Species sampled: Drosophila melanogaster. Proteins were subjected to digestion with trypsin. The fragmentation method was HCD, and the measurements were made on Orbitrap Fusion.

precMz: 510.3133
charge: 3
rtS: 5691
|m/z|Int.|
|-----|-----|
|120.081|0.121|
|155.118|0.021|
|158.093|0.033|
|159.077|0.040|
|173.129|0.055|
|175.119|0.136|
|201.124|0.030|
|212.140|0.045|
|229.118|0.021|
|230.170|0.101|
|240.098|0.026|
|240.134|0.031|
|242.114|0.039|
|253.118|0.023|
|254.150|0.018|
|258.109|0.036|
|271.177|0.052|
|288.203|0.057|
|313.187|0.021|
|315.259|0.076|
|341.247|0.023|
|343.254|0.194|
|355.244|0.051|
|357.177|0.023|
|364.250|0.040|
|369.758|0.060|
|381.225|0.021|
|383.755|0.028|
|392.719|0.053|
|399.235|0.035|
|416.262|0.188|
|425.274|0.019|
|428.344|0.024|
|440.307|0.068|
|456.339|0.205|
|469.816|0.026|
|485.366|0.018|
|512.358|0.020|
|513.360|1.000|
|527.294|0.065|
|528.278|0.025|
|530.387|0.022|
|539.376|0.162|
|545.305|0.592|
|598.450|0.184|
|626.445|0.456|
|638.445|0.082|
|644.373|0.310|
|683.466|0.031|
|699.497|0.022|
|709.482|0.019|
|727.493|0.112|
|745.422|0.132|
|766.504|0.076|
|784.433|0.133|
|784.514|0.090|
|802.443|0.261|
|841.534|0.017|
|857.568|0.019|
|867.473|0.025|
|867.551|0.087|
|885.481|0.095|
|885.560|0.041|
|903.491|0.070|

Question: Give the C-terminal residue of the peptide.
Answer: Arginine, R.

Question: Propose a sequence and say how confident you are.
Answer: [+229.1629]-LLGLTGTVEQIR (confident)

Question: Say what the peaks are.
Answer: 175.119 [y1+], 288.203 [y2+], 416.262 [y3+], 545.305 [y4+], 644.373 [y5+], 745.422 [y6+], 802.443 [y7+], 903.491 [y8+], 343.254 [b1+], 456.339 [b2+], 513.360 [b3+], 626.445 [b4+], 727.493 [b5+], 784.514 [b6+], 885.560 [b7+], 158.093 [y1-NH3+], 271.177 [y2-NH3+], 399.235 [y3-NH3+], 527.294 [y4-H2O+], 528.278 [y4-NH3+], 784.433 [y7-H2O+], 392.719 [y7-H2O++], 885.481 [y8-H2O+], 709.482 [b5-H2O+], 766.504 [b6-H2O+], 867.551 [b7-H2O+], 315.259 [a1+], 428.344 [a2+], 485.366 [a3+], 598.450 [a4+], 699.497 [a5+], 857.568 [a7+], 159.077 [internal TG], 173.129 [internal TV-CO], 201.124 [internal TV], 229.118 [internal VE], 240.098 [internal EQ-H2O], 258.109 [internal EQ], 357.177 [internal VEQ], 230.170 [intact tag]

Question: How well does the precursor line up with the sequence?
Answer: Calculated m/z 510.3135 implies an error of -0.4 ppm.

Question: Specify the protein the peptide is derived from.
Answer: AT19154p (Scox, Q9VMX4), residues 168 to 179.

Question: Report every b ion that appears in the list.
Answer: b1, b2, b3, b4, b5, b6 and b7.